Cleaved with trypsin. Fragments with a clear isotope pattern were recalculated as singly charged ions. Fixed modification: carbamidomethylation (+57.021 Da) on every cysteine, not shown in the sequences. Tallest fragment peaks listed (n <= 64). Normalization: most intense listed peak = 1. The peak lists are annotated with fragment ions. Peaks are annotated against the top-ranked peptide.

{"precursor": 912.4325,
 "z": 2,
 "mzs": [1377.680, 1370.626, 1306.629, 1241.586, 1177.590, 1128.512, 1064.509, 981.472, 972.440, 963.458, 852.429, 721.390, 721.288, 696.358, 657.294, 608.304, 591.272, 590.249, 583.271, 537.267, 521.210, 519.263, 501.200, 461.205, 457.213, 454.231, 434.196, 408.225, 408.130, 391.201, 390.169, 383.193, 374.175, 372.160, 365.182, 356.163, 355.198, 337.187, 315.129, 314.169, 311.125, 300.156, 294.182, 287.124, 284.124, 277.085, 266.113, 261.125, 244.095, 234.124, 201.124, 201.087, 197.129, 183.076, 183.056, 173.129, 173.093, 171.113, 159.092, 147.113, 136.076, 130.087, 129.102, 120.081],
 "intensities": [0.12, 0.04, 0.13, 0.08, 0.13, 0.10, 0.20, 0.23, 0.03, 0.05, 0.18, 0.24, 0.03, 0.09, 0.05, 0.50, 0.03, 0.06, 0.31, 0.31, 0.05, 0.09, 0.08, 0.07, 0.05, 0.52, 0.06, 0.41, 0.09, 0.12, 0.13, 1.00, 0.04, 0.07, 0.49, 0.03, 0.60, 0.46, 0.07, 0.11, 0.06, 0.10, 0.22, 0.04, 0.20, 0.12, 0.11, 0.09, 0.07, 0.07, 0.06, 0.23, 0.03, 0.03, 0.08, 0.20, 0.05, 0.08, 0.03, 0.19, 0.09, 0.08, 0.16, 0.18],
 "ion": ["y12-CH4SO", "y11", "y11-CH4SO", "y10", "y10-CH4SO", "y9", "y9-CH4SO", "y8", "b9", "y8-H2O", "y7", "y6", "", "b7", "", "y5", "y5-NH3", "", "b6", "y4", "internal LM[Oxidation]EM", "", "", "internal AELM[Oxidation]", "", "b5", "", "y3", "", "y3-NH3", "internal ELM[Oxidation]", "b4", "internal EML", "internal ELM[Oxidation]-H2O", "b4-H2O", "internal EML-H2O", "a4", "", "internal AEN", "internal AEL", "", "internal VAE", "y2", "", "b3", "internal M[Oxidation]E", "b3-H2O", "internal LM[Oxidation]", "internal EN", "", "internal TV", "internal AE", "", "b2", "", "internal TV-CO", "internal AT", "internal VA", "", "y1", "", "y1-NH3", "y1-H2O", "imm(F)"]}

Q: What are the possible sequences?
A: [Gln->pyro-Glu]-QATVAELM[Oxidation]EMLAENFK
Estimated confidence: 0.99

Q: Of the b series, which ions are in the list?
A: b2, b3, b4, b5, b6, b7 and b9.